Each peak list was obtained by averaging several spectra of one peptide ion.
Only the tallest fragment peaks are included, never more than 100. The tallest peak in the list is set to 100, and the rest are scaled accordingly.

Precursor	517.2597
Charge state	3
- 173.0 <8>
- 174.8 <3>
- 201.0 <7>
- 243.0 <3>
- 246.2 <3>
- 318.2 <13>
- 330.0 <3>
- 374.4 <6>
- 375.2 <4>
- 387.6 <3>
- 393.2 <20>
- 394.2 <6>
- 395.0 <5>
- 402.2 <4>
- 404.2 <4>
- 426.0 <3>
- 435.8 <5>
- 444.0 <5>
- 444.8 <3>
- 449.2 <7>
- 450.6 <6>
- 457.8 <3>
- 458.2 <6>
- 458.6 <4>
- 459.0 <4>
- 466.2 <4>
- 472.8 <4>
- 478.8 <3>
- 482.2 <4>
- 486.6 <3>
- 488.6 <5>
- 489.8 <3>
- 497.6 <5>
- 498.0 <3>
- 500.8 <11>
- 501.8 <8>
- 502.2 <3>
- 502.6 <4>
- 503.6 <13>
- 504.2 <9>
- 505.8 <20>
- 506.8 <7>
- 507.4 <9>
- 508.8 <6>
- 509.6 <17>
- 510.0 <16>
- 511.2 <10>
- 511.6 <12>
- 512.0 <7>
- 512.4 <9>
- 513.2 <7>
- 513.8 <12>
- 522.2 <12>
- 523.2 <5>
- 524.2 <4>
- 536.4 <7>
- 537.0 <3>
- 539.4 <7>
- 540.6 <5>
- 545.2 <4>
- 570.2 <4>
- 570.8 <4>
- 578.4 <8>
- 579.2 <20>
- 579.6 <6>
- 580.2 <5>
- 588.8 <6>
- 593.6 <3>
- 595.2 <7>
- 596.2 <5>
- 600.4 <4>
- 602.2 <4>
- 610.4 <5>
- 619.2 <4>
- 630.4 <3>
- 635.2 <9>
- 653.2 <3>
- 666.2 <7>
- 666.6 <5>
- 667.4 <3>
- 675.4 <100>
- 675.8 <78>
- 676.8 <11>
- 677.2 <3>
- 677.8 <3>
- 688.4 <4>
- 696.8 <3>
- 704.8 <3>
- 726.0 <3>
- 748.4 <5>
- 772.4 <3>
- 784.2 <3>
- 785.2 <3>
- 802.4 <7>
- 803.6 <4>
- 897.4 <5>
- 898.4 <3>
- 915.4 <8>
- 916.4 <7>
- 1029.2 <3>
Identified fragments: 246.2 y2 +AR; 393.2 y3 +F; 522.2 y4 +E; 635.2 y5 +L; 318.2 y5++; 748.4 y6 +L; 675.4 y11++; 201.0 b2 +SI; 802.4 b7; 915.4 b8 +L; 579.2 b10++ +LE; 504.2 y4-H2O; 505.8 b9-H2O++; 511.6 precursor-H2O+++; 394.2 y3 isotope; 523.2 y4 isotope; 803.6 b7 isotope
Call: SIYDHGELLEFAR, near certain, 99%
Modified residues: none
From protein: N-acetyltaurine hydrolase (pter, Q0P3Z2)
Protein's organism: Danio rerio
Order not shown by the fragments: S1-I2, Y3-E7, A12-R13

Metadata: The sample was taken from Danio rerio. The data were collected using CID fragmentation. MS2 resolution: low (0.5 m/z tolerance).